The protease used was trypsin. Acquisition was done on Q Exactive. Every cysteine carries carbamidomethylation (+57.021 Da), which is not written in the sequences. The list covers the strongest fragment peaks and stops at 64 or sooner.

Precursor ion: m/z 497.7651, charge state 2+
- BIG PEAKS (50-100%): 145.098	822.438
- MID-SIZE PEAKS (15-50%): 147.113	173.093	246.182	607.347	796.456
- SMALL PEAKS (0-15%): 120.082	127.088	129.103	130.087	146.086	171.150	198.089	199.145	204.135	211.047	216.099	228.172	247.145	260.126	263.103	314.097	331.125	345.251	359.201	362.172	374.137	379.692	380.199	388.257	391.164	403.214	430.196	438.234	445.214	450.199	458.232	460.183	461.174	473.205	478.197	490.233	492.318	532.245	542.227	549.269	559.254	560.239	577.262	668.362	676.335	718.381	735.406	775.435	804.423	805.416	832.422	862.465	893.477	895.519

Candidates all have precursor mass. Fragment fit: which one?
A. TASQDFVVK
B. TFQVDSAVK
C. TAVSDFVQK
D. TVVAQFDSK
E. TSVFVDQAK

The answer is A, TASQDFVVK.

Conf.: high
Assigned peaks: [(147.113, "y(1)"), (246.182, "y(2)"), (345.251, "y(3)"), (492.318, "y(4)"), (607.347, "y(5)"), (735.406, "y(6)"), (822.438, "y(7)"), (893.477, "y(8)"), (173.093, "b(2)"), (260.126, "b(3)"), (129.103, "y(1)-H2O"), (130.087, "y(1)-NH3"), (228.172, "y(2)-H2O"), (718.381, "y(6)-NH3"), (359.201, "y(6)-H2O++"), (804.423, "y(7)-H2O"), (805.416, "y(7)-NH3"), (438.234, "y(8)-H2O++"), (145.098, "a(2)"), (171.150, "VV-CO internal"), (198.089, "SQ-H2O internal"), (199.145, "VV internal"), (216.099, "SQ internal"), (247.145, "FV internal"), (263.103, "DF internal"), (331.125, "SQD internal"), (362.172, "DFV internal"), (391.164, "QDF internal"), (478.197, "SQDF internal"), (490.233, "QDFV internal"), (120.082, "imm F")]